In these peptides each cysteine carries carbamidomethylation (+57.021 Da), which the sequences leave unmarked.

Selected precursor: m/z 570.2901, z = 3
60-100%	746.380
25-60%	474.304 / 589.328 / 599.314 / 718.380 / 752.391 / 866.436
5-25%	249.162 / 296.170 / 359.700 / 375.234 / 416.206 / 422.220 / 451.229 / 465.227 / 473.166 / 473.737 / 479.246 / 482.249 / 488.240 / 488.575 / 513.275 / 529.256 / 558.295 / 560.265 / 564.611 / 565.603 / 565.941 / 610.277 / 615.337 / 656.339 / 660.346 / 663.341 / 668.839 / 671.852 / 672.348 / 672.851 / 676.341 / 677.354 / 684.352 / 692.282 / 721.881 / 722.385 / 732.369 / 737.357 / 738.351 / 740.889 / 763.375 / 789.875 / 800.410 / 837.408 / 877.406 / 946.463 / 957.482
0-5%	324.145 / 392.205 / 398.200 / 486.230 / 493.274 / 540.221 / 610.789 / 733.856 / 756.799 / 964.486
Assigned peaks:
375.234: y3
474.304: y4
589.328: y5
752.391: y6
866.436: y7
482.249: y8++
599.314: b5
746.380: b6
422.220: b7++
957.482: b8
479.246: b8++
946.463: y8-NH3
473.737: y8-NH3++
789.875: y13-NH3++
564.611: precursor-NH3+++
486.230: int AREE
Putative peptide: IAREEFPNYDVTVR, 99%
Calculated monoisotopic mass: 1707.8580 Da
Intensity explained: 48%
Bond coverage: 7 of 13
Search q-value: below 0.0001

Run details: The sample was sourced from Flavobacterium sp. F52. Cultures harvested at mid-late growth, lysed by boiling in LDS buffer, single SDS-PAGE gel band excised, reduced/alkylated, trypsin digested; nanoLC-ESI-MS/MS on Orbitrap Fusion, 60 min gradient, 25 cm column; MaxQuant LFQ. The sample: material: whole cells; medium: minimal A medium with glucose. Protein cleavage by trypsin. Spectra from Orbitrap Fusion.